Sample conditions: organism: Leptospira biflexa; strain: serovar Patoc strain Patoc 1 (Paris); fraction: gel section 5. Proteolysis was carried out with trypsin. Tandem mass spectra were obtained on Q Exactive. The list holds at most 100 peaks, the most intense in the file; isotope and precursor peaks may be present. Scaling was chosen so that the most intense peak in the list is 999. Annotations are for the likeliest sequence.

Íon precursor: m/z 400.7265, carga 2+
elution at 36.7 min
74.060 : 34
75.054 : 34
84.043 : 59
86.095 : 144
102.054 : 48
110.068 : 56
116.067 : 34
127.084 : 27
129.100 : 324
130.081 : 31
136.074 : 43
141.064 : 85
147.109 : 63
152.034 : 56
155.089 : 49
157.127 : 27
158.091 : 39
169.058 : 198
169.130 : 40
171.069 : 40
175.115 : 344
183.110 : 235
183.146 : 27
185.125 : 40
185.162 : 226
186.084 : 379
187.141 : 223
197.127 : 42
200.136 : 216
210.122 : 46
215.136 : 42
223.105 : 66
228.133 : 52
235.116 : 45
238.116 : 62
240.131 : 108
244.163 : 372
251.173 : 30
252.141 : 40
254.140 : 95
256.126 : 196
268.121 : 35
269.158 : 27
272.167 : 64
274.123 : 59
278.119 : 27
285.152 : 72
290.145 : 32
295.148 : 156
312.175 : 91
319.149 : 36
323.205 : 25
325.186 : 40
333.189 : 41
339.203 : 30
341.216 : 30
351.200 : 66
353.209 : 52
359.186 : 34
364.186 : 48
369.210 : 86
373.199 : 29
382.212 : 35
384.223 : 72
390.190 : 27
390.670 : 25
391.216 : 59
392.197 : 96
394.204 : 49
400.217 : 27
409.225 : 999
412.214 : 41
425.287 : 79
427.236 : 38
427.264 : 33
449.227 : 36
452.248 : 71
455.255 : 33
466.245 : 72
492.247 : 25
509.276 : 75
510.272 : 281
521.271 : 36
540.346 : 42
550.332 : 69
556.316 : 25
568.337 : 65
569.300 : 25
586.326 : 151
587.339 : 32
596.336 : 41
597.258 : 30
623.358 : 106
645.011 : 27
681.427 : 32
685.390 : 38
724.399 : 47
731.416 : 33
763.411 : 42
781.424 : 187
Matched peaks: 244.163 y2 +PK; 359.186 y3 +D; 586.326 y5 +QV; 215.136 b2 +TI; 569.300 y5-NH3; 285.152 y5-NH3^2; 197.127 b2-H2O; 325.186 b3-H2O; 74.060 a1; 187.141 a2; 86.095 Imm-L/I
First choice: TIQVDPK, fair, 75%; anything else, speculative, 25%
Neutral mass: 799.438 Da